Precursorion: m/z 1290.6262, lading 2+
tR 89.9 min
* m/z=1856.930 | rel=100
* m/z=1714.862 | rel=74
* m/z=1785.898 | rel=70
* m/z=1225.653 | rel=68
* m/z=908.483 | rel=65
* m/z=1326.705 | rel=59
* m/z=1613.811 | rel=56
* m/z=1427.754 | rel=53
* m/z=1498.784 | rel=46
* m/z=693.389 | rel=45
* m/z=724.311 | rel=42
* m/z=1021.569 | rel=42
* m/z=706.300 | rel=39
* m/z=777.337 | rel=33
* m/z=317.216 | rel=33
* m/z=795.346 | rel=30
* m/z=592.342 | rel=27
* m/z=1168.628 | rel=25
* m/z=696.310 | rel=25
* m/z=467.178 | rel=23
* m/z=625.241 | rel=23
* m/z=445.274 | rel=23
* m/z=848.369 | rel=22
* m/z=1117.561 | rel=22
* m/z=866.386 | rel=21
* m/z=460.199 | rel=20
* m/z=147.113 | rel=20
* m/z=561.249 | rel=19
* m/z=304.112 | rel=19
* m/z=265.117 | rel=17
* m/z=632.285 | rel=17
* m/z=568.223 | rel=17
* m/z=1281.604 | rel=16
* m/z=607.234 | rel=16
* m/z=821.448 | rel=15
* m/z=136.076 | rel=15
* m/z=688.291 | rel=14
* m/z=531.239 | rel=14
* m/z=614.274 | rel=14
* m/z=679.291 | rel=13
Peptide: YTSDTGVAATDATTGFLSQTFQAVK, probability 0.99
Chemical formula: C113H174N28O41 | Monoisotopic mass: 2579.2391 Da | Precursor mass error: -0.5 ppm | Intensity explained: 88% | Backbone bonds with an ion: 21 of 24 | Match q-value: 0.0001 | Protein: Uncharacterized protein (AXG93_1793s1280, A0A176WJ48) | Residues: 112-136 | Species: Marchantia polymorpha | Measured neutral mass: 2579.238 Da | Order not fixed by the main ion series: Y1-T2, S3-D4, A23-V24
Peak assignments:
y1	147.113
y3	317.216
y4	445.274
y5	592.342
y6	693.389
y7	821.448
y8	908.483
y9	1021.569
y10	1168.628
y11	1225.653
y12	1326.705
y13	1427.754
y14	1498.784
y15	1613.811
y16	1714.862
y17	1785.898
y18	1856.930
b2	265.117
b4	467.178
b5	568.223
b6	625.241
b7	724.311
b8	795.346
b9	866.386
b6-H2O	607.234
b7-H2O	706.300
b8-H2O	777.337
b9-H2O	848.369
precursor-H2O(2+)	1281.604
int. TSD	304.112
imm Y	136.076

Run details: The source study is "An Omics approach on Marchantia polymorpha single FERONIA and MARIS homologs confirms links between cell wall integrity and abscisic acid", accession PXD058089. Sample source (organism): Marchantia polymorpha. Thalli with rhizoids ground, urea/DTT extraction, chloroform-methanol precipitation, trypsin digest; pooled library SCX StageTip fractionation; EASY-nLC 1200 C18 nanoLC, Q Exactive Plus, data-dependent Top15 HCD. Sample details: run type: fraction series; material: thallus with rhizoids; pooled conditions: Tak-1, Tak-2, Mpfer-1, Mpmri-1; extract: strong cation exchange fractionation; fraction: SCX fraction 6. Proteolysis was carried out with trypsin. The measurements used Q Exactive Plus as the mass spectrometer and HCD for fragmentation.